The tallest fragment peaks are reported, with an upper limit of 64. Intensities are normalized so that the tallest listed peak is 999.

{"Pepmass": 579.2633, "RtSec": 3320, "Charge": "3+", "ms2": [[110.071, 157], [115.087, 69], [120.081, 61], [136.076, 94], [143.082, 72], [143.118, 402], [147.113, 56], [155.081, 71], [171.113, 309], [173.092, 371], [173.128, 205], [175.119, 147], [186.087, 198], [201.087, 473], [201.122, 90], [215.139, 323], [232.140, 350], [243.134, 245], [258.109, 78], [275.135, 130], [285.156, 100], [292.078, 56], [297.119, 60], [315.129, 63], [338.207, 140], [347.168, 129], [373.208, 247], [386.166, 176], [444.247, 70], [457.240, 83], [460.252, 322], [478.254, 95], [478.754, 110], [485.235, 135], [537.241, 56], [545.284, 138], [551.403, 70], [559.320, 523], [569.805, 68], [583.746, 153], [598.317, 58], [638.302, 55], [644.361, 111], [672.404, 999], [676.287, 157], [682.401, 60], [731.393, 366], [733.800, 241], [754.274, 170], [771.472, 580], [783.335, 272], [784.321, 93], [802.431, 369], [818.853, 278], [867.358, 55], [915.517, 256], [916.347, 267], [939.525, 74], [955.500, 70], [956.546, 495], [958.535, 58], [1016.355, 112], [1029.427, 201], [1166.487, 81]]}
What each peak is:
ion	m/z
y1 +R	175.119
y4 +YYH	638.302
y6 +C(mmts)E	916.347
y7 +I	1029.427
y8 +H	1166.487
y8++	583.746
y10++ +GQ	676.287
y11++ +D	733.800
y12++ +V	783.335
y13++ +A	818.853
b2 +VA	171.113
a2	143.118
imm(H)	110.071
imm(Y)	136.076
Leading candidate: VAVDGQHIC(mmts)EYYHR
How sure: confident
Not ruled out: -
Mods: methylthio (MMTS) blocking on C9
Calculated mass: 1734.7606 Da
Explained intensity: 23%
Measured neutral mass: 1734.768 Da
Probably mixed in: AAC(mmts)IC(mmts)AEEEK, 2+, precursor 579.72. Ions: b2 143.082, y1 147.113, b3 292.078, y6 754.274, y7 867.358, y8 1016.355

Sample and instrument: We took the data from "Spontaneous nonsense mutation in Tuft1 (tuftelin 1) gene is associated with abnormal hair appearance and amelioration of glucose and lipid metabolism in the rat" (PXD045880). Sample organism: Rattus norvegicus. The proteins were cleaved with trypsin. Instrument: Orbitrap Exploris 480; fragmentation: HCD.